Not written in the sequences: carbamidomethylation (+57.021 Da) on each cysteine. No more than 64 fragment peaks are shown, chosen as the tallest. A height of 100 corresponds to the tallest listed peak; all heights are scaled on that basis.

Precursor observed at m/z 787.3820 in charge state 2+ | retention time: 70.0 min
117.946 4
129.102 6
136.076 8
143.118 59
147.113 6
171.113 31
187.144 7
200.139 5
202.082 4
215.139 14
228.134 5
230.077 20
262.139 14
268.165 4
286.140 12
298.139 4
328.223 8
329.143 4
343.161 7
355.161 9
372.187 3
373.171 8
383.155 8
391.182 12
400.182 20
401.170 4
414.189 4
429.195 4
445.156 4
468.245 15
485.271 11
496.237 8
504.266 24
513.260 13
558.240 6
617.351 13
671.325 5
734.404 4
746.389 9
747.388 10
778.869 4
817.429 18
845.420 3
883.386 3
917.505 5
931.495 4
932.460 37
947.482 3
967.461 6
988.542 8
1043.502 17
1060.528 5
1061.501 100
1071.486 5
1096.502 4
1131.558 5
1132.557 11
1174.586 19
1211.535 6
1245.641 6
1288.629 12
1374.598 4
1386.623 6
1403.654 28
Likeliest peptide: AVDNIEDAEILEDK
Confidence in the match: tentative
Next best: AVDNIEDAEIIEDK - tentative
The sequence fits with Ile and with Leu.
Observed mass: 1572.749 Da
Assigned peaks under the best match: [(147.113, "y1"), (262.139, "y2"), (391.182, "y3"), (504.266, "y4"), (617.351, "y5"), (746.389, "y6"), (817.429, "y7"), (932.460, "y8"), (1061.501, "y9"), (1174.586, "y10"), (1288.629, "y11"), (1403.654, "y12"), (171.113, "b2"), (286.140, "b3"), (400.182, "b4"), (129.102, "y1-H2O"), (373.171, "y3-H2O"), (1386.623, "y12-NH3"), (383.155, "b4-NH3"), (496.237, "b5-NH3"), (143.118, "a2"), (372.187, "a4"), (778.869, "precursor-NH3^2"), (200.139, "NI-CO internal"), (202.082, "DN-CO internal"), (228.134, "NI internal"), (230.077, "DN internal"), (329.143, "VDN internal"), (343.161, "DNI internal"), (429.195, "IEDA internal"), (445.156, "EDAE internal")]

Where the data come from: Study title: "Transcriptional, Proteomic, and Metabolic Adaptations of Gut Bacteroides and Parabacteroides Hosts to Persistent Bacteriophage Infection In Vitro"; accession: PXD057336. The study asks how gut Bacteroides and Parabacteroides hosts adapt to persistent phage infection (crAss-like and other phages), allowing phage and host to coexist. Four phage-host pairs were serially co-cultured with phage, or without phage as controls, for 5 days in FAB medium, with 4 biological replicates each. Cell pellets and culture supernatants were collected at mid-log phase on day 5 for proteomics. For digestion, trypsin was used. Which instrument and fragmentation? Orbitrap Exploris 480 and HCD.